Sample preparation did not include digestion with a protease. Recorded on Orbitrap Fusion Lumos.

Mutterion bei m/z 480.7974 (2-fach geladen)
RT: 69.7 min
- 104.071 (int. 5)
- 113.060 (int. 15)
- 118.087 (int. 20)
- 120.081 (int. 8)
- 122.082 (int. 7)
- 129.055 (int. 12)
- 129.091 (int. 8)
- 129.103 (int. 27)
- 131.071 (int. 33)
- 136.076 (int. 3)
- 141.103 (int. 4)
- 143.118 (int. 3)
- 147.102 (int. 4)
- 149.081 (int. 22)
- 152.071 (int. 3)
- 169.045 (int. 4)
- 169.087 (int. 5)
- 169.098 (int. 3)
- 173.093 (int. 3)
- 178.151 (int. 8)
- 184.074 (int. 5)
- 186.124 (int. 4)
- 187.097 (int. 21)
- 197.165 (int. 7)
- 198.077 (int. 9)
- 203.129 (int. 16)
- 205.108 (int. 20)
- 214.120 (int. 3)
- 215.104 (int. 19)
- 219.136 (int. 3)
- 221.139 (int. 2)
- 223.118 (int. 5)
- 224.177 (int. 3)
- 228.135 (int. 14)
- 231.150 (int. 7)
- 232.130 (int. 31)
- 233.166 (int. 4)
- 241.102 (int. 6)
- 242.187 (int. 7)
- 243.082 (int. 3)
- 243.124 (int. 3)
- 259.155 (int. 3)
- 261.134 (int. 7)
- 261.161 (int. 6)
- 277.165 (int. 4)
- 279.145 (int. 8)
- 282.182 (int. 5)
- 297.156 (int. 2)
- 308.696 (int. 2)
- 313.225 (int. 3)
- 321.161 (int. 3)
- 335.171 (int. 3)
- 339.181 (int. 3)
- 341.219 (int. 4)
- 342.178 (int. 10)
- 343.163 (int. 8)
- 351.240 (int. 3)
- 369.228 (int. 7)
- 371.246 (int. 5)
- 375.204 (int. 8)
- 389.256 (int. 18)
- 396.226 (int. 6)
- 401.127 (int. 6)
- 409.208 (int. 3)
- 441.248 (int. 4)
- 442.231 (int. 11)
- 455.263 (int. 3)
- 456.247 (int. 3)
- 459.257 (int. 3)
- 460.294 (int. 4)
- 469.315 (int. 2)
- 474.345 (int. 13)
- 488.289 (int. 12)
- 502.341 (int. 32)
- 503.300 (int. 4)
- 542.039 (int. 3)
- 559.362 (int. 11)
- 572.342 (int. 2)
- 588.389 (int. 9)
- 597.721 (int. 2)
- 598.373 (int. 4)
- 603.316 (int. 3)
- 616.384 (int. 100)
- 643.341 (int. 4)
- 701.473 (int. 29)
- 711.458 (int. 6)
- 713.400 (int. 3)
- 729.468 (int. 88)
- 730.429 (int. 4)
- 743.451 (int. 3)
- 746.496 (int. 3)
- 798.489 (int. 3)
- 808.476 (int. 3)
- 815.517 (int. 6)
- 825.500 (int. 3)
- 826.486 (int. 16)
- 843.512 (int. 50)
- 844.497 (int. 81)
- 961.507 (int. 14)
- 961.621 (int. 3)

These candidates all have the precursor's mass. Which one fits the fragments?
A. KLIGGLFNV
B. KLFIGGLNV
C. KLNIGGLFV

(B)
Number of matched b and y ions: 6 for A, 12 for B and 4 for C.

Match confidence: 99%
Peak assignments: 118.09 y1+, 120.08 immonium F, 214.12 y2-H2O+, 215.10 y2-NH3+, 224.18 b2-H2O+, 228.14 int LN, 232.13 y2+, 233.17 int LF-CO, 242.19 b2+, 261.16 int LF, 308.70 b6++, 341.22 int IGGL, 342.18 int GGLN, 371.25 b3-H2O+, 375.20 int FIGG, 389.26 b3+, 442.23 y5-NH3+, 459.26 y5+, 474.35 a4+, 502.34 b4+, 559.36 b5+, 572.34 y6+, 588.39 a6+, 598.37 b6-H2O+, 616.38 b6+, 701.47 a7+, 711.46 b7-H2O+, 729.47 b7+, 815.52 a8+, 825.50 b8-H2O+, 826.49 b8-NH3+, 843.51 b8+